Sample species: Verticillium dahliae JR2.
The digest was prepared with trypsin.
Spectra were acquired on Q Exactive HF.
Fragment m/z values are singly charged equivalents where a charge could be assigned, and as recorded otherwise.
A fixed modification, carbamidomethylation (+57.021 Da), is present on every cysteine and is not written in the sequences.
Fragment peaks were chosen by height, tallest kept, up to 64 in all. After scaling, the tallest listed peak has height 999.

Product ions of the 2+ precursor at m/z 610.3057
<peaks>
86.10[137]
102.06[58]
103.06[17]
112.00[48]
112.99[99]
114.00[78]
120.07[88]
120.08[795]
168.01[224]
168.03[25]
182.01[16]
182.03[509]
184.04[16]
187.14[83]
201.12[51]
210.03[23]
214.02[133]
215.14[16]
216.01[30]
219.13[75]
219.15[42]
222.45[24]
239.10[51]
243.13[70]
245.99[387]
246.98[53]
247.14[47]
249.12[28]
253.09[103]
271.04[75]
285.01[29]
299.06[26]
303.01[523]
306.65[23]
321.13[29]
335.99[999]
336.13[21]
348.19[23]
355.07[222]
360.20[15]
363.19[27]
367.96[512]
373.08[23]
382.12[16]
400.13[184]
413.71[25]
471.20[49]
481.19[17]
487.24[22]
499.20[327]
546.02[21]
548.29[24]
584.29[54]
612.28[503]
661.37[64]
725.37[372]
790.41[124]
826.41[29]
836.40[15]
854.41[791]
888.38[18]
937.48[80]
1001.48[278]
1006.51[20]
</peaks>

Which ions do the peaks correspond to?
120.07 y1 +T
219.13 y2 +V
253.09 b2 +DH
400.13 b3 +M[Oxidation]
499.20 b4 +V
612.28 b5 +L
306.65 b5^2
725.37 b6 +L
363.19 b6^2
854.41 b7 +E
1001.48 b8 +F
102.06 y1-H2O
201.12 y2-H2O
348.19 y3-H2O
336.13 b3-CH4SO
382.12 b3-H2O
481.19 b4-H2O
548.29 b5-CH4SO
661.37 b6-CH4SO
790.41 b7-CH4SO
836.40 b7-H2O
937.48 b8-CH4SO
471.20 a4
584.29 a5
826.41 a7
215.14 int. LE-CO
243.13 int. LE
247.14 int. FV
360.20 int. M[Oxidation]VL
86.10 immonium L/I
120.08 immonium F

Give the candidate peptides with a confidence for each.
DHM[Oxidation]VLLEFVT
Probability: 0.99

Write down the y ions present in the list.
y1 and y2.

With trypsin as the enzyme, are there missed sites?
Missed cleavages: none.